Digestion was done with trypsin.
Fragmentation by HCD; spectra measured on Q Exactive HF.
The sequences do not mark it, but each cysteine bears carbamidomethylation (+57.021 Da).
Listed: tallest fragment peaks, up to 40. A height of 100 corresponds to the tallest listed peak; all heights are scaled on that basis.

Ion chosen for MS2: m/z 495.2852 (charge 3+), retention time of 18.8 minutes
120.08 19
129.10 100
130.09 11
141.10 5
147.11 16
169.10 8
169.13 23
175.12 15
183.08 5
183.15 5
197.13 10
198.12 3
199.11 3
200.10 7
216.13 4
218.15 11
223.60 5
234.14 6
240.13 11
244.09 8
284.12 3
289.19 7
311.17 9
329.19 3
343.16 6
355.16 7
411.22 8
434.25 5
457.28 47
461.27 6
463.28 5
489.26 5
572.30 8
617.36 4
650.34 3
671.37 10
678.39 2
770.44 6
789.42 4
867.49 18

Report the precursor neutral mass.
From (m/z − 1.00728) × 3 we get 1482.834 Da.

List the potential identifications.
KSSSVKPVVDPAAAK, probability 99%

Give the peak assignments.
mz,ion
129.10,y1-H2O
130.09,y1-NH3
147.11,y1
198.12,b2-H2O
199.11,b2-NH3
216.13,b2
218.15,y2
240.13,int(PAA)
284.12,int(DPA)
289.19,y3
311.17,int(PAAA)
355.16,int(DPAA)
411.22,int(PVVD)
434.25,y9++
457.28,y5
461.27,a5
489.26,b5
572.30,y6
617.36,b6
671.37,y7
770.44,y8
867.49,y9

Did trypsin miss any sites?
Uncut after K1; total 1.

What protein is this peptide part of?
Anamorsin (Ciapin1, Q8WTY4), residues 180 to 194.